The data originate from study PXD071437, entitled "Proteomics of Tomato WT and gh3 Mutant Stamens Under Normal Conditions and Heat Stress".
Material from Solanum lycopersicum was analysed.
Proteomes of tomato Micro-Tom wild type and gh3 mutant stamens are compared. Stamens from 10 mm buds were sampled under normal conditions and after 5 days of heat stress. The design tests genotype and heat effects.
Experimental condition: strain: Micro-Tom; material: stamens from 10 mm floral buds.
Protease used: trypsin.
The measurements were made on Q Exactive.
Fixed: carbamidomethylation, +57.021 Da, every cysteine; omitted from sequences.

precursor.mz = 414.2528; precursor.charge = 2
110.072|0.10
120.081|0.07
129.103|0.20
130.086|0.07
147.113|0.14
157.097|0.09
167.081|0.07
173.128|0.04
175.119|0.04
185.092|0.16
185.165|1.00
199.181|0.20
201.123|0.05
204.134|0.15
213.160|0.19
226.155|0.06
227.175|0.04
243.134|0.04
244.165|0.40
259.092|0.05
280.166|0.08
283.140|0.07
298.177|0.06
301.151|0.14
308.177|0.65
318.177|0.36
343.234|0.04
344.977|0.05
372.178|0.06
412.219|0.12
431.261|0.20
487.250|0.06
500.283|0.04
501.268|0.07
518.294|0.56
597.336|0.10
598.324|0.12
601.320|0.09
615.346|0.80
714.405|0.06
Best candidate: VLPSLNGK
Match confidence: 0.99
Mods: none
Mass error: -0.2 ppm
Matched intensity: 79%
Neutral mass: 826.491 Da
Residues the ladder does not order: V1-L2
Peak labels: y1 = 147.113 | y2 = 204.134 | y3 = 318.177 | y4 = 431.261 | y5 = 518.294 | y6 = 615.346 | y6(2+) = 308.177 | b2 = 213.160 | y1-H2O = 129.103 | y1-NH3 = 130.086 | y3-NH3 = 301.151 | y5-H2O = 500.283 | y5-NH3 = 501.268 | y6-H2O = 597.336 | y6-NH3 = 598.324 | a2 = 185.165 | internal PS-CO = 157.097 | internal PS-H2O = 167.081 | internal SL-CO = 173.128 | internal PS = 185.092 | internal SL = 201.123 | internal LPS-H2O = 280.166 | internal LPS = 298.177 | internal PSLN = 412.219